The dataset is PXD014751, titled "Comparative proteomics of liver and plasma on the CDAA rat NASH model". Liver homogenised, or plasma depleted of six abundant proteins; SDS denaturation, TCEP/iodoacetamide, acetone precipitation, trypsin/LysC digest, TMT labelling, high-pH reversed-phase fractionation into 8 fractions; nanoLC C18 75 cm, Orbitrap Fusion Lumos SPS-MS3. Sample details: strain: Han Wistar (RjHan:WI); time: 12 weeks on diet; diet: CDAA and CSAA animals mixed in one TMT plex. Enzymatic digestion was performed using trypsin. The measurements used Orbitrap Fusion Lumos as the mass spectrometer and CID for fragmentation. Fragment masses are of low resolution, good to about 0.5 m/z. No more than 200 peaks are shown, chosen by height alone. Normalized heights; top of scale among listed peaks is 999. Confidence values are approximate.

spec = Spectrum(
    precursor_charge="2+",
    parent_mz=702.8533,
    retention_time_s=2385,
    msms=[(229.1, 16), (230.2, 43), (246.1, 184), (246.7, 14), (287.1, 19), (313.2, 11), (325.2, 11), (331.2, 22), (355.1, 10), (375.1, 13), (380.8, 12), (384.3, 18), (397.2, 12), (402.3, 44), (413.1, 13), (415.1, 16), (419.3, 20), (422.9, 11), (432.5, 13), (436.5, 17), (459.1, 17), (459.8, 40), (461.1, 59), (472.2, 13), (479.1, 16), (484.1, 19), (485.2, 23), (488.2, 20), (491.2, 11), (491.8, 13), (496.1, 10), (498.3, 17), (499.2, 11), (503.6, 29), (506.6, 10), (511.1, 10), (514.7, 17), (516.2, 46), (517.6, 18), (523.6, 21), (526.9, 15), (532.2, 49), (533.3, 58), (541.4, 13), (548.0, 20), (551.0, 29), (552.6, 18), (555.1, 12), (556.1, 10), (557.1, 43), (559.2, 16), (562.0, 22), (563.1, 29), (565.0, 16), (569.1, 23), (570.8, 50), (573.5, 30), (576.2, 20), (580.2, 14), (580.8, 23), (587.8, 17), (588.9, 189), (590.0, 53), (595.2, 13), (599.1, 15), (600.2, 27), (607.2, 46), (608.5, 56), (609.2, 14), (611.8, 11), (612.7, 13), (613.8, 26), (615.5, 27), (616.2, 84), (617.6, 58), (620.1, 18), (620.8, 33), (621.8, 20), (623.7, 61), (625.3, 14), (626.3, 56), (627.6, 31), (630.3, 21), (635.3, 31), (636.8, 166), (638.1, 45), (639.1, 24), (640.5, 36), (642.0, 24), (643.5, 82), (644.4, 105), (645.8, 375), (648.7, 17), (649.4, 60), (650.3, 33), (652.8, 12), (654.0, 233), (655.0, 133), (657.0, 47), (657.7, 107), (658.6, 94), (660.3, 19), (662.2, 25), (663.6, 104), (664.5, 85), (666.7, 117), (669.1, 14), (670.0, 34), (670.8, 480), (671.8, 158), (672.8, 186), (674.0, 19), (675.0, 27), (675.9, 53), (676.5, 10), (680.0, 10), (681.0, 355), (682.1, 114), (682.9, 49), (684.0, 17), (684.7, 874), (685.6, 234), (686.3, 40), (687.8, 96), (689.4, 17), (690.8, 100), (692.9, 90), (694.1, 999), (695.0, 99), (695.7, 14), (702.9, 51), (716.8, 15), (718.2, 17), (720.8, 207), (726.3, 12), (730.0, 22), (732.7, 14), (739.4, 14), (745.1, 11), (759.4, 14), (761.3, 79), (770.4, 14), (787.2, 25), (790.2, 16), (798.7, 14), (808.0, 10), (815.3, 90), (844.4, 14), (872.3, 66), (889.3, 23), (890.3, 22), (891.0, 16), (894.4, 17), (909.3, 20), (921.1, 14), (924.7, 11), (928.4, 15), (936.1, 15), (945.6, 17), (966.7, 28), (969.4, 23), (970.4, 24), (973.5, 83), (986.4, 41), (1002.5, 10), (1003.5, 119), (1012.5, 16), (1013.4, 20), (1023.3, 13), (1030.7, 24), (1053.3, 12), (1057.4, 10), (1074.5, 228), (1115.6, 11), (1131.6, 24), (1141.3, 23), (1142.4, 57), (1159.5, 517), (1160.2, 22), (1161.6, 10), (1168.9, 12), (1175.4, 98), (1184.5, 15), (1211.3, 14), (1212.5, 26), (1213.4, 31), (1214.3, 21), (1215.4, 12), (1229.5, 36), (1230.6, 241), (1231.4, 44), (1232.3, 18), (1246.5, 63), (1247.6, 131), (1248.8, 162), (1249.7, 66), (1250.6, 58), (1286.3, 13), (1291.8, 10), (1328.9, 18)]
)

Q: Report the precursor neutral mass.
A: By the relation M = (m/z − 1.00728) × 2, M is 1403.692 Da.

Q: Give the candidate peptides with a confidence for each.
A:
  [+229.1629]-TANQGNGTGEAR (confidence 99%)

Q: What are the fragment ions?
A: y2 = 246.1, b1 = 331.2, b2 = 402.3, a3 = 488.2, y5 = 533.3, b4-H2O = 626.3, b4 = 644.4, y7-H2O = 686.3, p-H2O^2 = 694.1, y8 = 761.3, b6 = 815.3, y9 = 889.3, b8 = 973.5, y10 = 1003.5, b9-NH3 = 1013.4, y11 = 1074.5, a10 = 1131.6, b10 = 1159.5, b11-H2O = 1212.5, b11 = 1230.6, b11 iso1 = 1231.4

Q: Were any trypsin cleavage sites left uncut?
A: Missed sites: 0.

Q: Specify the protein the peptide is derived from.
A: E3 ubiquitin-protein ligase HECTD3 (Hectd3, F1LVZ9), residues 572 to 583 (shared; other genes: 1).